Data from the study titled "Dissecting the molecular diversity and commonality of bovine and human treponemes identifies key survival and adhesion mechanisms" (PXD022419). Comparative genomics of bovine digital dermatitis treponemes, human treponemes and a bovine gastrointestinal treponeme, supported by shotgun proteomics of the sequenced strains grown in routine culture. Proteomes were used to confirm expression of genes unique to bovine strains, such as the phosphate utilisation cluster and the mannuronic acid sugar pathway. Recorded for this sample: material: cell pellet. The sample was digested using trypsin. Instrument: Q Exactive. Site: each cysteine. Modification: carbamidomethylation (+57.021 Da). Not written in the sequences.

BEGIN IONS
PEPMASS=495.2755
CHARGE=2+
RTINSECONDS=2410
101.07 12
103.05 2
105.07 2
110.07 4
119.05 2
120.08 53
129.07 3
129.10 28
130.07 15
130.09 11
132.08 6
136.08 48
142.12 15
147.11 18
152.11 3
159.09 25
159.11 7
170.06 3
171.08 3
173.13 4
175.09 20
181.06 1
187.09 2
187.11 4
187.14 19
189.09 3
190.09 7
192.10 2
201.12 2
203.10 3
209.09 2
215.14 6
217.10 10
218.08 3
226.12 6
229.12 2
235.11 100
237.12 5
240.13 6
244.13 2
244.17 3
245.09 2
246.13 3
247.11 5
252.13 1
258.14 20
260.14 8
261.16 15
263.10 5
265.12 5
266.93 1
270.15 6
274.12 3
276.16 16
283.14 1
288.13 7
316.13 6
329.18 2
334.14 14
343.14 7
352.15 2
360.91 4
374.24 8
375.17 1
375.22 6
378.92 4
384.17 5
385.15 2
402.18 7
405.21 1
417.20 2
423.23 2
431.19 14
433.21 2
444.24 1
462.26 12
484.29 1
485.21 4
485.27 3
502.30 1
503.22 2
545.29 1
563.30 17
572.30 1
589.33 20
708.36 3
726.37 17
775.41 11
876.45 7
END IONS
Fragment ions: {"101.07": "imm Q", "129.10": "y(1)-H2O", "130.09": "y(1)-NH3", "147.11": "y(1)", "159.09": "imm W", "187.14": "a(2)", "215.14": "b(2)", "244.13": "y(2)-NH3", "261.16": "y(2)", "374.24": "y(3)", "484.29": "y(4)-H2O", "485.27": "y(4)-NH3", "502.30": "y(4)", "572.30": "y(5)-NH3", "589.33": "y(5)", "775.41": "y(6)", "876.45": "y(7)"}
Sequences that fit:
1) ITWSQINK (confidence 99%)
Mods: none; Chemical formula: C45H72N12O13; Mass error: +2.3 ppm; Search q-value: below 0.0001; Observed mass: 988.536 Da
Apparently also in the isolation window: DFYTSVEK [z=2] - b(2) 263.10, y(2) 276.16, y(3) 375.22, y(4) 462.26, y(5) 563.30, y(6) 726.37